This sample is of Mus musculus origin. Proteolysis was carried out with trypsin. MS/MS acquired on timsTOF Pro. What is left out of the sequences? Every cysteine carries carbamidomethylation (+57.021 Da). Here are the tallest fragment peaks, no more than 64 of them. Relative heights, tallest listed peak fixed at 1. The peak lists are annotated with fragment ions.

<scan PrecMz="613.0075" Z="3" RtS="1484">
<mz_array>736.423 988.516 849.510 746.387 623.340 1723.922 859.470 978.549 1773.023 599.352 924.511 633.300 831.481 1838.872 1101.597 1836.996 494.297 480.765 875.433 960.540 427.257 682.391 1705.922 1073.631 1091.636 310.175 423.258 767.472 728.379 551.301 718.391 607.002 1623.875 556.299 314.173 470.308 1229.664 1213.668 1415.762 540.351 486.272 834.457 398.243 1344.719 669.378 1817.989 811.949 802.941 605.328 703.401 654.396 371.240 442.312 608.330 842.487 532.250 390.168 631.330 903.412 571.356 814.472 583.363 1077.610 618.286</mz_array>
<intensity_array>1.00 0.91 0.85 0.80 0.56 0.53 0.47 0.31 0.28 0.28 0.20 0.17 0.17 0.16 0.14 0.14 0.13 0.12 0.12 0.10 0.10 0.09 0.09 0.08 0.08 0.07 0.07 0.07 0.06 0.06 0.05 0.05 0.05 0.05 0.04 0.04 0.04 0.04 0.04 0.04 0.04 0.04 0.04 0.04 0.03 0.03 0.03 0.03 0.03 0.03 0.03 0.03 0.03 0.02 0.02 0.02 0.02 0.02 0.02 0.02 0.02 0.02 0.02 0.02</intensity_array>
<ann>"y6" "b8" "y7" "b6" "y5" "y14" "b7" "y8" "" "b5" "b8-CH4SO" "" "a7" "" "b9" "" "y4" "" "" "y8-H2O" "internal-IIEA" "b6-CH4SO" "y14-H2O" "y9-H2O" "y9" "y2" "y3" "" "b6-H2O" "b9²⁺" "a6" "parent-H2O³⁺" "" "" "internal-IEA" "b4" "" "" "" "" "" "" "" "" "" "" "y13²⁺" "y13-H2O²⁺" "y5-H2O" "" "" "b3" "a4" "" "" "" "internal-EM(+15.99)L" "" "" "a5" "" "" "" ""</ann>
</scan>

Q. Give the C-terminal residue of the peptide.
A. K (lysine).

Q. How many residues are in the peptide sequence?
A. 15 residues.

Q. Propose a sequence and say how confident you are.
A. ITRVEM(+15.99)LEIIEAIYK, 99%